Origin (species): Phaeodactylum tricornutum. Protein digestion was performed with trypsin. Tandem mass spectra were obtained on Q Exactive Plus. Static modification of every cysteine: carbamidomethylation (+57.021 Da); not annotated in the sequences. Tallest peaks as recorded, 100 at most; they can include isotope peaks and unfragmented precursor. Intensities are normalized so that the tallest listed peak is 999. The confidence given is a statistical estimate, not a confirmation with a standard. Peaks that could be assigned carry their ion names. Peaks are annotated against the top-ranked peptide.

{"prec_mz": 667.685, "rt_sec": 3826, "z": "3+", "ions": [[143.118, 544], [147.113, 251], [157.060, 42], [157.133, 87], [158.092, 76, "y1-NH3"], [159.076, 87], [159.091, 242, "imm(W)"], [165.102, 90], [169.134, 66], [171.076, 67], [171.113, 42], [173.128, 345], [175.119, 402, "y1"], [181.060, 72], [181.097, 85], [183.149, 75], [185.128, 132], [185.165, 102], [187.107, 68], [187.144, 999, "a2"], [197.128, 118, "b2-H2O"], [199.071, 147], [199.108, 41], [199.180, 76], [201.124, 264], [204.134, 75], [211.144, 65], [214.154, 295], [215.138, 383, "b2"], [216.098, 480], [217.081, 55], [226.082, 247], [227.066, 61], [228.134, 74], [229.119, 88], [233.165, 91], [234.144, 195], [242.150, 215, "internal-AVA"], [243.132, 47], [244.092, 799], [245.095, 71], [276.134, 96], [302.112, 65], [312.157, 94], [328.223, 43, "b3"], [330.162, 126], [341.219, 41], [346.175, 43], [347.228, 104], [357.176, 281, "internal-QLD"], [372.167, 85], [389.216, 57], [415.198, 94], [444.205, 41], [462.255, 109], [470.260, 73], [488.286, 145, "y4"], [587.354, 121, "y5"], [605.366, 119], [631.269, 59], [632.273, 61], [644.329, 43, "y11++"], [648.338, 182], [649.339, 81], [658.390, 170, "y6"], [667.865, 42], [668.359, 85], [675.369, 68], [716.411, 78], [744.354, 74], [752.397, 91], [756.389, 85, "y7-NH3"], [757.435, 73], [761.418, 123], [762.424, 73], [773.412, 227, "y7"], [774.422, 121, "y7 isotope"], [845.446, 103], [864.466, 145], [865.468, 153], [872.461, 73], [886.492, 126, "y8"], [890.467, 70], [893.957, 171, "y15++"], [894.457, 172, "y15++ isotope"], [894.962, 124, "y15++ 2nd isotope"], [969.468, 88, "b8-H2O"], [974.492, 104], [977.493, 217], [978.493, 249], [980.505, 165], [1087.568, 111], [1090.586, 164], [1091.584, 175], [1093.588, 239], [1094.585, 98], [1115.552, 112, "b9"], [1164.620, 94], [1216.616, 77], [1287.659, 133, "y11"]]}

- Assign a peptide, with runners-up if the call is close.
  TLLDRDWSQLDAVALER (confidence 99%)

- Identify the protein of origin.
  Uncharacterized protein (PHATRDRAFT_48652, B7G803), residues 526 to 542.

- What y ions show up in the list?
  y1, y4, y5, y6, y7, y8, y11 and y15.

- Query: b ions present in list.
  b2, b3 and b9.

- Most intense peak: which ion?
  m/z 187.144, ion a2, the first 2 residues (TL), charge 1+, minus CO.